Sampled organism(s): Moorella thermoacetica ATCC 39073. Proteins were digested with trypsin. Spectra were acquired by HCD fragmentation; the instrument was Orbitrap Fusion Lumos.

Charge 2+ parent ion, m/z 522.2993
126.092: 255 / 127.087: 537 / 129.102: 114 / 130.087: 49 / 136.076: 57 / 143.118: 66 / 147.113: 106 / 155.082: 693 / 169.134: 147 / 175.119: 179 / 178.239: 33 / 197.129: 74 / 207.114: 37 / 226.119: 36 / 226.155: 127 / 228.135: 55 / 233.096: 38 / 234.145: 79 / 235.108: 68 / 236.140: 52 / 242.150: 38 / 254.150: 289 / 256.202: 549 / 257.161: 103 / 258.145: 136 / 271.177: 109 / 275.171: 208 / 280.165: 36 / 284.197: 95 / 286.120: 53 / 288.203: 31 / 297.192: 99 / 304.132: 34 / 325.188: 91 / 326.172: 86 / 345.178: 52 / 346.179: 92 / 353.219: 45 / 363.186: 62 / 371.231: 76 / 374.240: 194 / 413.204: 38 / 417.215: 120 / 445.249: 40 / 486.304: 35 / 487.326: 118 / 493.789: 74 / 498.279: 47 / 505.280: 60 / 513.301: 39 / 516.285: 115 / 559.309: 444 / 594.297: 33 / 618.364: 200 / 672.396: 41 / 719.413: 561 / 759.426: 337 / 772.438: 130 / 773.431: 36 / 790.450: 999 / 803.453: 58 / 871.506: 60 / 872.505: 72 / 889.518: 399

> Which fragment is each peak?
a2 127.09
y1-H2O 129.10
y1-NH3 130.09
y1 147.11
b2 155.08
int PV-CO 169.13
int PV 197.13
a3 226.16
int VQ 228.14
int TM 233.10
b3-H2O 236.14
b3 254.15
y2-H2O 257.16
y2-NH3 258.15
y2 275.17
int ATM-H2O 286.12
a4 297.19
int ATM 304.13
b4 325.19
int TML 346.18
y3 374.24
int ATML 417.22
int TMLV 445.25
y4 487.33
y9²⁺ 493.79
y5 618.36
y6 719.41
y7-H2O 772.44
y7 790.45
y8-H2O 871.51
y8 889.52

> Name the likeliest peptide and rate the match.
GPVATMLVQK (0.99)

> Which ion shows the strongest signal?
At m/z 790.450: y7, corresponding to the last 7 residues (ATMLVQK), charge 1+.

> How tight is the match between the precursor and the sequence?
By calculation the m/z is 522.2995, which means an error of -0.4 ppm.

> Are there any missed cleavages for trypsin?
No missed sites.

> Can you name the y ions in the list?
y1, y2, y3, y4, y5, y6, y7, y8 and y9.